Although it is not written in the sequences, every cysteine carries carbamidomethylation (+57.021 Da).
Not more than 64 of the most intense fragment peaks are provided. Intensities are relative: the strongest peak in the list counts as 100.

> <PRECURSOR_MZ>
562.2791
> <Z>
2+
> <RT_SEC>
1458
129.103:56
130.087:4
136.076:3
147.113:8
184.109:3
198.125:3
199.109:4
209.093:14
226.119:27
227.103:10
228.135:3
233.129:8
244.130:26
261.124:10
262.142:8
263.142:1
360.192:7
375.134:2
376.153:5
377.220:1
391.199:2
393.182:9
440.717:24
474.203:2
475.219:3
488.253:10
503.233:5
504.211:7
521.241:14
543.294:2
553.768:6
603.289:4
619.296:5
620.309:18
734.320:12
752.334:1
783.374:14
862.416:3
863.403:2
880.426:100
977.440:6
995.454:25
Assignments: {"y1": 147.113, "y2": 262.142, "y3": 393.182, "y4": 521.241, "y4(2+)": 261.124, "y5": 620.309, "y6": 783.374, "y7": 880.426, "y7(2+)": 440.717, "y8": 995.454, "b2": 244.130, "b7": 862.416, "b8": 977.440, "y1-H2O": 129.103, "y1-NH3": 130.087, "y3-NH3": 376.153, "y4-H2O": 503.233, "y4-NH3": 504.211, "y5-NH3": 603.289, "y7-NH3": 863.403, "b2-H2O": 226.119, "b2-NH3": 227.103, "precursor-NH3(2+)": 553.768, "internal VQ": 228.135, "internal YV": 263.142, "internal PYV": 360.192, "internal QMD": 375.134, "internal YVQ": 391.199, "internal VQMD": 474.203, "internal DPYV": 475.219, "internal PYVQ": 488.253, "internal PYVQM": 619.296, "internal PYVQMD": 734.320, "imm(Y)": 136.076}
Top hit: KDPYVQMDK, 99%
Formula: C49H78N12O16S; Calculated mass: 1122.5379 Da; Mass error: +5.1 ppm; Intensity explained: 92%

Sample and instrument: Source species: Homo sapiens. The peptides result from digestion with trypsin. The fragmentation method was HCD.